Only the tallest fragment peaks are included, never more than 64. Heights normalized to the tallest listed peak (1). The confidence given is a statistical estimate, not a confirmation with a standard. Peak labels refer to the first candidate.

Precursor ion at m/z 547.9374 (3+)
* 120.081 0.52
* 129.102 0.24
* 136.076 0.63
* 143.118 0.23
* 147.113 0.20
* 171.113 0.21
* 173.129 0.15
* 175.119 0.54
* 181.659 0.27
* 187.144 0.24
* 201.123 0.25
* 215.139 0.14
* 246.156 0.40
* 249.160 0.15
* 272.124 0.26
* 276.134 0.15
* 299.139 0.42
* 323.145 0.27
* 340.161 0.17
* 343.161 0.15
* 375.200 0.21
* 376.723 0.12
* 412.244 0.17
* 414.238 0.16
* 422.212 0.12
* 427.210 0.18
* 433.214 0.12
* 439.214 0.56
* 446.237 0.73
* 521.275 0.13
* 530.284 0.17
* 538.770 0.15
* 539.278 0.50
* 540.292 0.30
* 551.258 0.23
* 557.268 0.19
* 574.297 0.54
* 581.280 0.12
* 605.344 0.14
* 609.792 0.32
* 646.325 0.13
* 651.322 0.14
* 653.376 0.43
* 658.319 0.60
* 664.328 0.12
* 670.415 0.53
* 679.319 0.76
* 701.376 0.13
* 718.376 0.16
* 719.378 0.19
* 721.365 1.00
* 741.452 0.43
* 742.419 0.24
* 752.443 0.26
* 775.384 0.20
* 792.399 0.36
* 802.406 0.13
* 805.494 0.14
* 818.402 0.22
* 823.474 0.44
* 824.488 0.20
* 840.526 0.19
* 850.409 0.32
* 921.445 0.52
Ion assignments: {"y1 +R": 175.119, "y2 +A": 246.156, "y3 +E": 375.200, "y4 +A": 446.237, "y5 +Q": 574.297, "y6 +F": 721.365, "y7 +E": 850.409, "b3 +NAH": 323.145, "b4 +V": 422.212, "b5 +E": 551.258, "b5(2+)": 276.134, "b6 +Q": 679.319, "b6(2+)": 340.161, "b7 +L": 792.399, "b8 +E": 921.445, "y5-NH3": 557.268, "y11-H2O(2+)": 651.322, "b7-NH3": 775.384, "imm. F": 120.081}
Candidate: NAHVEQLEFQAEAR (confidence 0.99)
Elemental formula: C70H108N22O24; Explained intensity: 40%; Protein match: Chaperone protein HtpG (htpG, P9WMJ7); Residues: 2-15; Organism: Mycobacterium tuberculosis; Residues whose order the peaks leave open: N1-H3
Likely co-fragmented peptide: DGVAVILHDR, charge 2, m/z 547.80; its peaks: b3 272.124, b4 343.161, y4 540.292, y5 653.376, y6 752.443

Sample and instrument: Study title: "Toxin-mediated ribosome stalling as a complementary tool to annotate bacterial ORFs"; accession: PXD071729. Sample organism: Mycobacterium tuberculosis H37Rv. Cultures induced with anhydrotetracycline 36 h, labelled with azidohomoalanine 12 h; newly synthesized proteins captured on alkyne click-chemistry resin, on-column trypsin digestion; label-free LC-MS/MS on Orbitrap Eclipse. Digestion was done with trypsin. Mass spectrometer used: Orbitrap Eclipse.